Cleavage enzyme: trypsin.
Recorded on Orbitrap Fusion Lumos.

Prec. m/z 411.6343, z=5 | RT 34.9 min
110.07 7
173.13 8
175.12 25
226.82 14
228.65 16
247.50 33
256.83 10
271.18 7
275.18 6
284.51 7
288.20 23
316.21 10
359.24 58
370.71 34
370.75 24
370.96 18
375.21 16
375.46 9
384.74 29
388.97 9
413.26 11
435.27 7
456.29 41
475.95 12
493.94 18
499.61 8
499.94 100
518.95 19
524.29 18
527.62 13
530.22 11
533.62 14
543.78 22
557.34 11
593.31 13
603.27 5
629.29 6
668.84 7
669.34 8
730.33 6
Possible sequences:
1. [TMTpro]-RIGHTVEREDTPAIR (prob. 0.99)
Modified residues: a TMTpro tag on the N-terminus
Elemental formula: C81[13C]7H149N27[15N]2O27
Calculated monoisotopic mass: 2053.1353 Da
Mass error: -0.1 ppm
Matched intensity: 57%
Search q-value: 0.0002
Order not shown by the fragments: R1-G3, E7-D10
Peak annotations:
110.07 7 Imm-H
173.13 8 ?
175.12 25 y1
226.82 14 ?
228.65 16 y4^2
247.50 33 ?
256.83 10 b4^3
271.18 7 y2-NH3
275.18 6 ?
284.51 7 ?
288.20 23 y2
316.21 10 b3^2
359.24 58 y3
370.71 34 ?
370.75 24 ?
370.96 18 ?
375.21 16 ?
375.46 9 ?
384.74 29 b4^2
388.97 9 ?
413.26 11 ?
435.27 7 b5^2
456.29 41 y4
475.95 12 ?
493.94 18 ?
499.61 8 ?
499.94 100 b10^3
518.95 19 ?
524.29 18 ?
527.62 13 ?
530.22 11 int(ERED)
533.62 14 b11^3
543.78 22 y9^2
557.34 11 y5
593.31 13 y10^2
603.27 5 ?
629.29 6 ?
668.84 7 ?
669.34 8 ?
730.33 6 ?